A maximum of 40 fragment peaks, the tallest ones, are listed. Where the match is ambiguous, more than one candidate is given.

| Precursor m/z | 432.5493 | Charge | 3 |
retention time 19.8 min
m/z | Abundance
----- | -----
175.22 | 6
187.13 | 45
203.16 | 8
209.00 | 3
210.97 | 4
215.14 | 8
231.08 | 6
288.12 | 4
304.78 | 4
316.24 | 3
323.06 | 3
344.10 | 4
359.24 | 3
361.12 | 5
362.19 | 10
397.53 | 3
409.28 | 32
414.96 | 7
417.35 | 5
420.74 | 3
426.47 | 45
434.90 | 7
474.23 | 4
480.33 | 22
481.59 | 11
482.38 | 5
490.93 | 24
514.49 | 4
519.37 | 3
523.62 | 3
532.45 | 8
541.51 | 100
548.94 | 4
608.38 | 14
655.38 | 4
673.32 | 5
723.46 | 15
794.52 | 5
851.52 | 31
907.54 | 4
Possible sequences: {"DVTEGADKAPHR": "near certain"}
Chemical formula: C53H86N18O20
Mass error: -0.4 ppm
Bond coverage: 9 of 11
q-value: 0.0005
Measured neutral mass: 1294.626 Da
Residues whose order the peaks leave open: D1-V2, P10-H11
Labelled peaks: 175.22 (y1), 187.13 (a2), 215.14 (b2), 288.12 (a3), 304.78 (y5 2+), 316.24 (b3), 362.19 (y6 2+), 409.28 (y3), 426.47 (y8 2+), 474.23 (a5), 480.33 (y4), 490.93 (y9 2+), 532.45 (y10-H2O 2+), 541.51 (y10 2+), 608.38 (y5), 723.46 (y6), 794.52 (y7), 851.52 (y8)

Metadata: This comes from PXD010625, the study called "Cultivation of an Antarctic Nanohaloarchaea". Conditions of this sample: run type: fraction series; organism: Candidatus Nanohaloarchaeum antarcticus with Halorubrum lacusprofundi (enrichment co-culture); material: cells (whole cell protein extract); extract: SDS-PAGE gel slice, in-gel trypsin digest; fraction: gel slice 175-315 kDa. Protease: trypsin. Spectra were acquired on Orbitrap Fusion Lumos. Fragments were measured at unit resolution, so match them within 0.5 m/z.